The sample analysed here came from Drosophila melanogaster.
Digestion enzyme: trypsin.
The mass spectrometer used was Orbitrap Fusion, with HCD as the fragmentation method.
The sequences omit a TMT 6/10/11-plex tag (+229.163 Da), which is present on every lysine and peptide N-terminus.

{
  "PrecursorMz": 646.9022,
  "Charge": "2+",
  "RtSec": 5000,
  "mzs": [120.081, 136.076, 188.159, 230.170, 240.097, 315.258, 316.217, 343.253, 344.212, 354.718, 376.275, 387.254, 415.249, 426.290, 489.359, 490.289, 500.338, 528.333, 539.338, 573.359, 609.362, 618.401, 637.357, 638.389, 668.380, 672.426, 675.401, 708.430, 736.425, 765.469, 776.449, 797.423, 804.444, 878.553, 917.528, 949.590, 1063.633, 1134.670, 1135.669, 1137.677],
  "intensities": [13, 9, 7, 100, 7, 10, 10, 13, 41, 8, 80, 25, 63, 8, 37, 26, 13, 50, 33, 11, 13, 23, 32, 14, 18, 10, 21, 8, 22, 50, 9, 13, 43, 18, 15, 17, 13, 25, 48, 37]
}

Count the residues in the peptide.
A total of 7 residues.

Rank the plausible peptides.
NAIFELK, 99%

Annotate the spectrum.
120.081  immonium F
230.170  cleaved tag
316.217  a1
344.212  b1
376.275  y1
387.254  a2
415.249  b2
489.359  y2
500.338  a3
528.333  b3
618.401  y3
638.389  prec-NH3++
675.401  b4
765.469  y4
776.449  a5
804.444  b5
878.553  y5
917.528  b6
949.590  y6

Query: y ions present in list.
y1, y2, y3, y4, y5 and y6.

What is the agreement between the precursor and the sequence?
theoretical_mz=646.9026; error=-0.6 ppm.

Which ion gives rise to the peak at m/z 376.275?
Peak at m/z 376.275, assigned y1: the last residue (K), charge 1+.

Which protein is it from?
WD repeat-containing protein 55 homolog (CG14722, Q8T088), residues 275 to 281.